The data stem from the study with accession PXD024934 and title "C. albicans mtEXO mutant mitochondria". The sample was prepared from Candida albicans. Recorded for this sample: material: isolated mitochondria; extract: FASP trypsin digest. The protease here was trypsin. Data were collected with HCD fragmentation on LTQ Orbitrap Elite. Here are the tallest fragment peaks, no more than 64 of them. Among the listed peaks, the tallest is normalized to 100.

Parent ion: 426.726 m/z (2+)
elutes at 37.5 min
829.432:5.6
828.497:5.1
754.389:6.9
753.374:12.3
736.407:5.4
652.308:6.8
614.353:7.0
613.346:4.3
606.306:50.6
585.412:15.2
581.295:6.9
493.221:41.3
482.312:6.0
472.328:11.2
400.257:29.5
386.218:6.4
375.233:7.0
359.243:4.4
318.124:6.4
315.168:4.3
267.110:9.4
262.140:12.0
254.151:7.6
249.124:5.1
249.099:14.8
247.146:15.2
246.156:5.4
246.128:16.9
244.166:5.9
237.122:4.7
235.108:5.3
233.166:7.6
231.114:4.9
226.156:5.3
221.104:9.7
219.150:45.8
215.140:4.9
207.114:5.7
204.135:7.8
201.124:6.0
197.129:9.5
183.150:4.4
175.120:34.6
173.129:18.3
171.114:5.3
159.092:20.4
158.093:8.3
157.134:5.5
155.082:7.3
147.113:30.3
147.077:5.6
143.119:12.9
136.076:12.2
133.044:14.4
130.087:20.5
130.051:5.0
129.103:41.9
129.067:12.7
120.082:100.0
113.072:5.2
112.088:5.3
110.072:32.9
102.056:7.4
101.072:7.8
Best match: VFIGTC(+57.02)R (98%)
Elemental formula: C37H61N11O10S
Share of listed intensity explained: 38%
Bonds covered: 4 of 6
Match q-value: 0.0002
Species: Candida albicans
Marked peaks:
829.432:5.6 [none]
828.497:5.1 [none]
754.389:6.9 [none]
753.374:12.3 [y6]
736.407:5.4 [none]
652.308:6.8 [none]
614.353:7.0 [none]
613.346:4.3 [none]
606.306:50.6 [y5]
585.412:15.2 [none]
581.295:6.9 [none]
493.221:41.3 [y4]
482.312:6.0 [none]
472.328:11.2 [none]
400.257:29.5 [none]
386.218:6.4 [none]
375.233:7.0 [none]
359.243:4.4 [none]
318.124:6.4 [y2-NH3]
315.168:4.3 [none]
267.110:9.4 [none]
262.140:12.0 [none]
254.151:7.6 [none]
249.124:5.1 [none]
249.099:14.8 [none]
247.146:15.2 [b2]
246.156:5.4 [none]
246.128:16.9 [none]
244.166:5.9 [none]
237.122:4.7 [none]
235.108:5.3 [none]
233.166:7.6 [none]
231.114:4.9 [none]
226.156:5.3 [none]
221.104:9.7 [none]
219.150:45.8 [a2]
215.140:4.9 [none]
207.114:5.7 [none]
204.135:7.8 [none]
201.124:6.0 [none]
197.129:9.5 [none]
183.150:4.4 [none]
175.120:34.6 [y1]
173.129:18.3 [none]
171.114:5.3 [none]
159.092:20.4 [none]
158.093:8.3 [y1-NH3]
157.134:5.5 [none]
155.082:7.3 [none]
147.113:30.3 [none]
147.077:5.6 [none]
143.119:12.9 [none]
136.076:12.2 [none]
133.044:14.4 [immonium C(cam)]
130.087:20.5 [none]
130.051:5.0 [none]
129.103:41.9 [none]
129.067:12.7 [none]
120.082:100.0 [immonium F]
113.072:5.2 [none]
112.088:5.3 [immonium R-NH3]
110.072:32.9 [none]
102.056:7.4 [none]
101.072:7.8 [none]